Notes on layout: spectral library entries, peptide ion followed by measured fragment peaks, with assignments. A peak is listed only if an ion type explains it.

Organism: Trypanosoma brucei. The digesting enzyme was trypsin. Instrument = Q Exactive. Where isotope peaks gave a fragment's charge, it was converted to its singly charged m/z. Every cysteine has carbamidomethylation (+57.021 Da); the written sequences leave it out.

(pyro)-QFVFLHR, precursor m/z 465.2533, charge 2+
110.072 11 immonium H
112.087 6 immonium R-NH3
120.081 87 immonium F
158.093 18 y1-NH3
175.119 63 y1
231.114 14 a2
259.109 4 b2
295.151 5 y2-NH3
312.178 45 y2
330.181 8 a3
336.202 5 y5++
358.177 20 b3
425.263 59 y3
505.248 4 b4
555.308 6 y4-NH3
572.332 100 y4
671.399 13 y5
Est. probability: 99%

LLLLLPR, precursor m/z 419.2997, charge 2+
112.087 1 immonium R-NH3
158.092 1 y1-NH3
175.119 8 y1
199.181 58 a2
227.176 31 b2
255.146 16 y2-NH3
272.173 11 y2
340.260 4 b3
368.228 3 y3-NH3
385.256 19 y3
498.340 41 y4
611.425 100 y5
724.509 14 y6
Est. probability: 99%

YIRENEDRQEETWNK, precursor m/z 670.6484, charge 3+
129.103 100 y1-H2O
130.087 24 y1-NH3
136.077 19 immonium Y
147.113 32 y1
159.092 32 immonium W
249.161 12 a2
261.157 18 y2
805.382 12 b6
920.419 15 b7
932.426 29 b14++
1333.621 16 b10
1462.665 49 b11
1545.702 24 b12-H2O
1563.701 56 b12
1721.803 72 a13
1749.795 58 b13
Est. probability: 99%